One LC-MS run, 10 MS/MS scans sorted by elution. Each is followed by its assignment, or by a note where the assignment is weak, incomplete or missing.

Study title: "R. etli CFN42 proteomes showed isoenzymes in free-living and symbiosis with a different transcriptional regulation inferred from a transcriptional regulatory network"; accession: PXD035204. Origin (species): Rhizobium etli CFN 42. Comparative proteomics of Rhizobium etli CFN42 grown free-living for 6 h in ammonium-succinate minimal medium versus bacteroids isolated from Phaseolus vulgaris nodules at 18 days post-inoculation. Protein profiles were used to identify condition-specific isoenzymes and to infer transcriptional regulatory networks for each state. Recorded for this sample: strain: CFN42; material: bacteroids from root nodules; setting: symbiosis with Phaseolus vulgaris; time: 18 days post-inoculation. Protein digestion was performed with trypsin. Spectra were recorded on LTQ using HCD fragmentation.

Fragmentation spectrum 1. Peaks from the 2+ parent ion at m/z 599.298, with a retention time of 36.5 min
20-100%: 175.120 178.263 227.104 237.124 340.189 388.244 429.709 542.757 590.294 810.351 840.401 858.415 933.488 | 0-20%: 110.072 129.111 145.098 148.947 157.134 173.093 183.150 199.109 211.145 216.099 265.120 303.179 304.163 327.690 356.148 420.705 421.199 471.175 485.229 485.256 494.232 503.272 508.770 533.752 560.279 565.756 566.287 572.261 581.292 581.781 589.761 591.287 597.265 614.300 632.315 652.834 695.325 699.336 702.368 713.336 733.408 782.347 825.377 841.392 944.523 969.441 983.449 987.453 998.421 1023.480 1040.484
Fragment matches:
y1+	175.12
a2+	183.15
int PE-CO	199.11
b2+	211.15
int PE	227.10
b3+	340.19
int EPE	356.15
y3+	388.24
y7-H2O++	420.71
y7-NH3++	421.20
y7++	429.71
int PEEN(deam)	471.18
y8-H2O++	485.23
y8++	494.23
y4+	503.27
y9-H2O++	533.75
y9++	542.76
b5+	566.29
parent-H2O++	590.29
y5-H2O+	614.30
y5+	632.32
b6+	695.33
b7+	810.35
y7-H2O+	840.40
y7-NH3+	841.39
y7+	858.42
y8-H2O+	969.44
y8+	987.45
b9+	1023.48
Likeliest peptide: LPEPEEN(deam)GRR (firm)
PTMs: deamidation on N7 | Molecular formula: C49H80N16O19 | Theoretical neutral mass: 1196.5786 Da | Bond coverage: 7 of 9 | Taxon: Rhizobium etli

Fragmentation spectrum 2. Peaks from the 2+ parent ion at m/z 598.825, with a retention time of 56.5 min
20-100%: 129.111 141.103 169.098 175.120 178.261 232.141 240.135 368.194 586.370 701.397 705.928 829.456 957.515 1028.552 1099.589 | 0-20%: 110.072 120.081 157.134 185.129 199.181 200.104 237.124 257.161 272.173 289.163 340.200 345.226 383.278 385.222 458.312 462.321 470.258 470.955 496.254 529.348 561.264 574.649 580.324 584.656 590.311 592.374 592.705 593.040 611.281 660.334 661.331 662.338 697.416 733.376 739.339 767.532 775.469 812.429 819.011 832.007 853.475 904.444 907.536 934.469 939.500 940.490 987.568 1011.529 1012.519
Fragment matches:
a2+	141.10
int AI-CO	157.13
b2+	169.10
y1+	175.12
int AI	185.13
int AQ	200.10
y2+	232.14
b3+	240.14
a4+	340.20
y3+	345.23
b4+	368.19
y4+	458.31
y9-H2O++	470.26
b5+	496.25
y5+	529.35
y6+	586.37
parent-NH3++	590.31
b6+	611.28
y7+	701.40
b8+	739.34
y8-NH3+	812.43
y8+	829.46
y9-H2O+	939.50
y9-NH3+	940.49
y9+	957.52
y10-NH3+	1011.53
y10+	1028.55
y11+	1099.59
Likeliest peptide: PAAQQDGAILGR (firm)
PTMs: none | Molecular formula: C50H85N17O17 | Theoretical neutral mass: 1195.6309 Da | Bond coverage: 11 of 11 | Taxon: Rhizobium etli

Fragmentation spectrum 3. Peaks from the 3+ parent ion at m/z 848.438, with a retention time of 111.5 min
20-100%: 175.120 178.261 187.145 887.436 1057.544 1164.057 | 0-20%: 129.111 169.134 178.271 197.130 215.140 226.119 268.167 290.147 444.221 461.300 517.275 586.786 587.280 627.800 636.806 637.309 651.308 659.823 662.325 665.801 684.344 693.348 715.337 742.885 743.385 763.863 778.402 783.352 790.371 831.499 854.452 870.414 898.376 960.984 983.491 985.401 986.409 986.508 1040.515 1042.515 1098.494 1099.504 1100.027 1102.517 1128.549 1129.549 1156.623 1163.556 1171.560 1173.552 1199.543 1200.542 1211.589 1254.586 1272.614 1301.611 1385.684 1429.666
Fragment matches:
int VP-CO	169.13
y1+	175.12
int TL-CO	187.15
int VP	197.13
int TL	215.14
int PQ	226.12
int AVP	268.17
y8++	444.22
b14-H2O++	627.80
b14++	636.81
b14++ isotope	637.31
y6+	662.33
b8+	684.34
b15++	693.35
b16++	742.89
b16++ isotope	743.39
b17++	778.40
b10+	854.45
y8-NH3+	870.41
y8+	887.44
b11+	983.49
y9+	986.51
b12+	1040.52
y10+	1057.54
y11+	1156.62
b13+	1171.56
b14-H2O+	1254.59
b14+	1272.61
b15+	1385.68
Likeliest peptide: AGRPGASSGLEGMTLVAVPQANSSQR via the M+2 peak (firm)
PTMs: none | Molecular formula: C104H177N35O37S | Theoretical neutral mass: 2540.2765 Da | Bond coverage: 12 of 25 | Taxon: Rhizobium etli

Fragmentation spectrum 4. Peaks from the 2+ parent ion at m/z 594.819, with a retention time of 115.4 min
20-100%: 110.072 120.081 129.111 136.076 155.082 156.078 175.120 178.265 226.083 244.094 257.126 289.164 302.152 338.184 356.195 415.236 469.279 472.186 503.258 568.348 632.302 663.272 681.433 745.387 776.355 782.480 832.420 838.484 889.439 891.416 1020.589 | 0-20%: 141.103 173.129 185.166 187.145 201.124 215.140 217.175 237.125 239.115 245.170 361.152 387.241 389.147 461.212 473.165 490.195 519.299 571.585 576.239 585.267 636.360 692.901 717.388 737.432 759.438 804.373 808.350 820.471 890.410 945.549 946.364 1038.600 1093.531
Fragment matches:
imm. H	110.07
imm. Y	136.08
y1+	156.08
b2-H2O+	226.08
y2-H2O+	239.12
b2+	244.09
y2+	257.13
y3-H2O+	338.18
y3+	356.20
b3-H2O+	389.15
y4+	469.28
b4-H2O+	490.20
y5+	568.35
y6+	681.43
y7+	782.48
y8+	945.55
Likeliest peptide: ENYTIVIVTH (firm)
PTMs: none | Molecular formula: C54H85N13O17 | Theoretical neutral mass: 1187.6186 Da | Bond coverage: 8 of 9 | Taxon: Rhizobium etli

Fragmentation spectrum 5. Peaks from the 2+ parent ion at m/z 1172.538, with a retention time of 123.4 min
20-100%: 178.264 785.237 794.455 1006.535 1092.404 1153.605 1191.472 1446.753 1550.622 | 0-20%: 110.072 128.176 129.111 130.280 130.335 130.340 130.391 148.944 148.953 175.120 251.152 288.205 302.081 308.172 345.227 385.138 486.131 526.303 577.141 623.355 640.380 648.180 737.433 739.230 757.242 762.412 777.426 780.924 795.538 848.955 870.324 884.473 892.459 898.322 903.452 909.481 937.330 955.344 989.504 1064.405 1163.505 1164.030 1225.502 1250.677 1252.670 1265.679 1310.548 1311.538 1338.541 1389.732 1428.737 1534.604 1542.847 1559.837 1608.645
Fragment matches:
imm. H	110.07
y1+	175.12
int HL	251.15
y2+	288.21
b3+	302.08
int HLG	308.17
y3+	345.23
y5-NH3+	526.30
b5+	577.14
y6-NH3+	623.36
y6+	640.38
b6+	648.18
y7+	737.43
a7+	757.24
y8-NH3+	777.43
b7+	785.24
y8+	794.46
y16++	848.96
a8+	870.32
y17++	884.47
y9-NH3+	892.46
b8+	898.32
y9+	909.48
b9-H2O+	937.33
b9+	955.34
y10-NH3+	989.50
y10+	1006.54
a10+	1064.41
b10+	1092.40
y11+	1153.61
parent-NH3++	1164.03
b11+	1191.47
y12+	1252.67
a12+	1310.55
b12+	1338.54
y13+	1389.73
y14-H2O+	1428.74
y14+	1446.75
b14+	1550.62
y15+	1559.84
Likeliest peptide: C(pyrocam)GTC(cam)DAHLGHVFPDGPPPTGLR (fair)

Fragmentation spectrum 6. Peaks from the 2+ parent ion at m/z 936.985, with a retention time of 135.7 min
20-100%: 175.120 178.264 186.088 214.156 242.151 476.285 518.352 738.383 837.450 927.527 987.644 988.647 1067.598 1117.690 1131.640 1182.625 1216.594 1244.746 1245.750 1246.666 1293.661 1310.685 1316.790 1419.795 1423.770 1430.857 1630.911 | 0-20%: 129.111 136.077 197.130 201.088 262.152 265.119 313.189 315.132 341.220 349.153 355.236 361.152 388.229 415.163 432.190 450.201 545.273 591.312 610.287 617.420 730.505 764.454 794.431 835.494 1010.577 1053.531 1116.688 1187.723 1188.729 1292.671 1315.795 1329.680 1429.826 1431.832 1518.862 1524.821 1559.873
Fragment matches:
imm. Y	136.08
y1+	175.12
y7+	794.43
y9+	1053.53
y10+	1216.59
y11+	1329.68
Likeliest peptide: ALAWTLYC(cam)VANSPHIR via the M+1 peak (tentative)

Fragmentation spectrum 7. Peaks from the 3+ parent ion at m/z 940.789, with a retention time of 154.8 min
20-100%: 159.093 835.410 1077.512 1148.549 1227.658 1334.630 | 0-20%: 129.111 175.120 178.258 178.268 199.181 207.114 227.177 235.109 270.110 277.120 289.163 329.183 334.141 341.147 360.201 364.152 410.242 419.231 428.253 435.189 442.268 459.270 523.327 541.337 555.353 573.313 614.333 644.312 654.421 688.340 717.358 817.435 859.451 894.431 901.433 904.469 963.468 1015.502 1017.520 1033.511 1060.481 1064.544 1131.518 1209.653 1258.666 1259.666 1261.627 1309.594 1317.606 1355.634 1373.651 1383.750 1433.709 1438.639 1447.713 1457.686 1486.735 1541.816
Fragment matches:
y1+	175.12
a2+	207.11
b2+	235.11
b3+	364.15
b4+	435.19
y9+	901.43
y15+	1457.69
Likeliest peptide: AYEAISDDGDIIVADDAAISMAASHAAR via the M+1 peak (fair)

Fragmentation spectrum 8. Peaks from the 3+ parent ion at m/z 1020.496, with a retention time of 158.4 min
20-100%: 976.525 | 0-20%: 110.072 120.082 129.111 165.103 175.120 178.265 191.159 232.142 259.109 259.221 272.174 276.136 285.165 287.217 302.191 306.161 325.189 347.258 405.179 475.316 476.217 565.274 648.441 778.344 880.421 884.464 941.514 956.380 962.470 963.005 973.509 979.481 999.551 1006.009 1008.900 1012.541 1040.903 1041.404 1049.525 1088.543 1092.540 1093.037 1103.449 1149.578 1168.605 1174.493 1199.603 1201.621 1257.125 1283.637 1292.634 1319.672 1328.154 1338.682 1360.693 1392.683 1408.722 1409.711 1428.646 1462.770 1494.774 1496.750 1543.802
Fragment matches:
imm. H	110.07
imm. F	120.08
y1+	175.12
y2+	232.14
b2-NH3+	259.11
b2+	276.14
b3+	405.18
b4+	476.22
b9+	962.47
y9+	973.51
y19++	1006.01
y20++	1049.53
y10+	1088.54
y21++	1093.04
y22++	1149.58
y11+	1201.62
y24++	1257.13
y25-H2O++	1283.64
y25++	1292.63
y26++	1328.15
y12+	1338.68
y27++	1392.68
y13+	1409.71
y14+	1496.75
Likeliest peptide: FQEAANTISSSAQN(deam)LSAHLDQSVENLAGR (tentative) or FQEAANTISSSAQ(deam)NLSAHLDQSVENLAGR (tentative)
Positional isomers that this scan does not fully resolve.
Taxon: Rhizobium etli

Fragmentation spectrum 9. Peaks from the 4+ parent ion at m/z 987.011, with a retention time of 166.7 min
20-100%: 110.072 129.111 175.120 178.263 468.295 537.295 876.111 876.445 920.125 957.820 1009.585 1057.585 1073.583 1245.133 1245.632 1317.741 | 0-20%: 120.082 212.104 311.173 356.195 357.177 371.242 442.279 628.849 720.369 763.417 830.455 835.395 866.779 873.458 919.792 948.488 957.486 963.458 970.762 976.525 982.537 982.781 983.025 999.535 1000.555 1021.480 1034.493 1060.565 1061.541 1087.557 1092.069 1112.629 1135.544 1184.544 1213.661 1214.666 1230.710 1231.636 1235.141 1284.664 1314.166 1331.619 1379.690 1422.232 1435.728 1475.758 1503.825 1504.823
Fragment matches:
imm. H	110.07
imm. F	120.08
y1+	175.12
int PNV	311.17
int GEVA	357.18
y10++	537.30
y7+	763.42
b24+++	876.11
b24+++ isotope	876.45
b25+++	919.79
b25+++ isotope	920.13
b26+++	957.49
b26+++ isotope	957.82
y9+	976.53
y18-H2O++	983.03
b9+	999.54
y10-CH4SO+	1009.59
y10+	1073.58
b20++	1087.56
y20++	1092.07
b11+	1213.66
b11+ isotope	1214.67
b23++	1245.13
b23++ isotope	1245.63
b26++	1435.73
b13+	1475.76
Likeliest peptide: TSDPVRPVFLTFDGEVAEGRPFAHMIPNVAM(ox)VSALR via the M+2 peak (good)
PTMs: oxidation on M31 | Molecular formula: C176H276N48O51S2 | Theoretical neutral mass: 3941.9920 Da | Bond coverage: 12 of 35 | Taxon: Rhizobium etli

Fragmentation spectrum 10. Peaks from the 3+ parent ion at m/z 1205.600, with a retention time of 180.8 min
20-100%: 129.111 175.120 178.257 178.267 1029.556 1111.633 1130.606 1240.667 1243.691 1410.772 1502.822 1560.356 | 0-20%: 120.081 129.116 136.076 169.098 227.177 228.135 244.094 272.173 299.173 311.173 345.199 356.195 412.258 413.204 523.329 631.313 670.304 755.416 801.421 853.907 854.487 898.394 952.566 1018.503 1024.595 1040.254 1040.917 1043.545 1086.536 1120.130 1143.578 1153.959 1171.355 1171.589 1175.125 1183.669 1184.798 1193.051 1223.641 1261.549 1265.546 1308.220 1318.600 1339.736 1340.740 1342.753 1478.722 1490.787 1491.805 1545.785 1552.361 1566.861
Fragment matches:
imm. F	120.08
y1+	175.12
int GVA	228.14
b3+	356.20
int PSID	413.20
y7+	755.42
y8+	854.49
y10+	1024.60
y11+	1111.63
y24++	1175.13
y12-NH3+	1223.64
y12+	1240.67
b10+	1265.55
y13+	1339.74
y13+ isotope	1340.74
y14+	1410.77
y16+	1566.86
Likeliest peptide: QNILDEM(ox)EFEPSIDAADIGVAVESGIVTLTGHAR via the M+1 peak (good)
PTMs: oxidation on M7 | Molecular formula: C155H249N41O56S | Theoretical neutral mass: 3612.7618 Da | Bond coverage: 11 of 33 | Taxon: Rhizobium etli